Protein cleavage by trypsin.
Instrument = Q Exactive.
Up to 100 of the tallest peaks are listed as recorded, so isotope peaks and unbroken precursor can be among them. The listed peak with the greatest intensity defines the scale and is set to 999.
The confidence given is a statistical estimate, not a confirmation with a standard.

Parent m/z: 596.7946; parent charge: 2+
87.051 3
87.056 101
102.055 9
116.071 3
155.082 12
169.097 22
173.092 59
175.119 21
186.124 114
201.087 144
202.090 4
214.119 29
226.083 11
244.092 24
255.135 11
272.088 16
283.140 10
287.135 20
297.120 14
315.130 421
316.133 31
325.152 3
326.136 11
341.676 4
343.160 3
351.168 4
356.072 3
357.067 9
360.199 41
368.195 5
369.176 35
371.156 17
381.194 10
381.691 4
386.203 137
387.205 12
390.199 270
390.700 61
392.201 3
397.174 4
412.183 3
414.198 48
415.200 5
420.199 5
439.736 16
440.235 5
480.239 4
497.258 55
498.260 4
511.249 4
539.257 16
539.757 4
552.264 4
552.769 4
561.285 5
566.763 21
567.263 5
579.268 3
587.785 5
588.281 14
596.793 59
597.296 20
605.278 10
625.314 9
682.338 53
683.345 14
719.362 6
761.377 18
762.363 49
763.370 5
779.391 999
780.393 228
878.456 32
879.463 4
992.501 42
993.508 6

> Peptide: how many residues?
A total of 11 residues.

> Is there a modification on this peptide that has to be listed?
No modifications to list.

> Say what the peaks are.
y1 +R	175.119
y3 +GQ	360.199
y4 +H	497.258
y5 +Q	625.314
y6 +G	682.338
y6 2+	341.676
y7 +P	779.391
y7 2+	390.199
y8 +V	878.456
y8 2+	439.736
y9 +N	992.501
b2 +AE	201.087
b3 +N	315.130
b4 +V	414.198
b5 +P	511.249
y7-NH3	762.363
b3-H2O	297.120
b4-NH3	397.174
a2	173.092
a3	287.135
a4	386.203
prec-H2O 2+	587.785
prec-NH3 2+	588.281
prec 2+	596.793
int. PG	155.082
int. NV-CO	186.124
int. NV	214.119
int. EN-H2O	226.083
int. EN	244.092
int. PGQ	283.140
int. ENV-H2O	325.152
int. ENV	343.160
int. NVPG	368.195
int. PGQH	420.199
int. PGQHGQ	605.278
imm(N)	87.056
imm(E)	102.055
b2 iso1	202.090
b3 iso1	316.133
a4 iso1	387.205
y7 2+ iso1	390.700
b4 iso1	415.200
y8 2+ iso1	440.235
y4 iso1	498.260
prec 2+ iso1	597.296
y6 iso1	683.345
y7-NH3 iso1	763.370
y7 iso1	780.393
y8 iso1	879.463
y9 iso1	993.508

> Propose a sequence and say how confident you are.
{"AENVPGQHGQR": "99%"}

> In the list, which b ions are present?
b2, b3, b4 and b5.